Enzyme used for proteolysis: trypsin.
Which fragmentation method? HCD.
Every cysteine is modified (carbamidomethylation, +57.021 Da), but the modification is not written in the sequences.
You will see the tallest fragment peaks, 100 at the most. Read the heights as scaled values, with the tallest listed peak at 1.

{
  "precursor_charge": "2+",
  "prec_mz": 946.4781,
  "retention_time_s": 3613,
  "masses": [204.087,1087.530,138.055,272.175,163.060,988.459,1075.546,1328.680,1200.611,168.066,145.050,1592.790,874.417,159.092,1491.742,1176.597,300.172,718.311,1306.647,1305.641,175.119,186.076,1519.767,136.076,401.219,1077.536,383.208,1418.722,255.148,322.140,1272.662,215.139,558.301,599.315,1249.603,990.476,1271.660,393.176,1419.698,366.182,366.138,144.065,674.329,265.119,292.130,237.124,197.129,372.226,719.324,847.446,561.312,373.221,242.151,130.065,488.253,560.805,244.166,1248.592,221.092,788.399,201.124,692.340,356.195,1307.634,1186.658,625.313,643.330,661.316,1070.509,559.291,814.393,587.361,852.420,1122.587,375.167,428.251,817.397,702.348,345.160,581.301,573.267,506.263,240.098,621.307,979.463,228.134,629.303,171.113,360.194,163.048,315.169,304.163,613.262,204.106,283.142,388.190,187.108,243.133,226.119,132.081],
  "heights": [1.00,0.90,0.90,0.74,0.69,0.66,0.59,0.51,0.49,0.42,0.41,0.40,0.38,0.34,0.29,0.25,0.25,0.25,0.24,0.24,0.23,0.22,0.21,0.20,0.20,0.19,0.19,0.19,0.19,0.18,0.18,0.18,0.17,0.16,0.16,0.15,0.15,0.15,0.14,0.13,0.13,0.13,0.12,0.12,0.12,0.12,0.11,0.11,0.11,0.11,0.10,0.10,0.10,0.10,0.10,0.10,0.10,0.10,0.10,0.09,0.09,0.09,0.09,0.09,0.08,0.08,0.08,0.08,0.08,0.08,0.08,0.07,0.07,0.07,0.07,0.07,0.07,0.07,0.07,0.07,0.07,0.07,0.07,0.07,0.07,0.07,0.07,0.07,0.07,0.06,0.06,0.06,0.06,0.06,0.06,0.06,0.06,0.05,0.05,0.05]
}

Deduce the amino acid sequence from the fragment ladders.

The precursor sits at m/z 946.4781 with charge 2+, so the neutral mass is 1890.942 Da.

For the y series, read from the C-terminus and start from water plus a proton (19.018):
y1 175.119: +156.101 = R
y2 272.175: +97.056 = P
y3 373.221: +101.046 = T
y5 558.301: +185.080 = maybe A + N, or G + Q; order not shown
y7 817.397: +259.096 = maybe C(+57.02) + V, or M + Q; order not shown
y8 874.417: +57.020 = G
y9 988.459: +114.042 = N
y10 1087.530: +99.071 = V
y11 1200.611: +113.081 = L/I
y12 1271.660: +71.049 = A
y13 1328.680: +57.020 = G
y14 1491.742: +163.062 = Y
y15 1592.790: +101.048 = T
From the last y ion up to MH+: 299.16 = maybe L/I + W; order not shown

b series from the N-terminal end, starting value H+ (1.007):
b2 300.172: +299.165 = maybe L/I + W; order not shown
b3 401.219: +101.047 = T
b5 621.307: +220.088 = maybe G + Y; order not shown
b6 692.340: +71.033 = A
b(n) 1075.546: +383.206 = a stretch of undetermined residues

Partial sequence: <gap 299.165>TYGALVNG<gap 259.096><gap 185.080>TPR. Any L could be I.

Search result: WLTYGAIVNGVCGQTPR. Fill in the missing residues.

- WL: calculated 299.163, observed 299.165
- VC(+57.02): calculated 259.099, observed 259.096
- GQ: calculated 185.080, observed 185.080
Peptide mass: 1890.941 Da (calculated).

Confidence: 99%
Matched peaks: 136.08 [immonium Y]; 159.09 [immonium W]; 175.12 [y1]; 197.13 [internal LT-H2O]; 215.14 [internal LT]; 221.09 [internal YG]; 237.12 [internal TY-CO]; 242.15 [internal GAI]; 255.15 [y2-NH3]; 265.12 [internal TY]; 272.18 [y2]; 292.13 [internal YGA]; 300.17 [b2]; 322.14 [internal TYG]; 356.20 [y3-NH3]; 373.22 [y3]; 383.21 [b3-H2O]; 393.18 [internal TYGA]; 401.22 [b3]; 558.30 [y5]; 621.31 [b5]; 674.33 [b6-H2O]; 692.34 [b6]; 817.40 [y7]; 874.42 [y8]; 988.46 [y9]; 1070.51 [y10-NH3]; 1075.55 [b10]; 1087.53 [y10]; 1200.61 [y11]; 1271.66 [y12]; 1272.66 [y12 iso1]; 1328.68 [y13]; 1491.74 [y14]; 1592.79 [y15]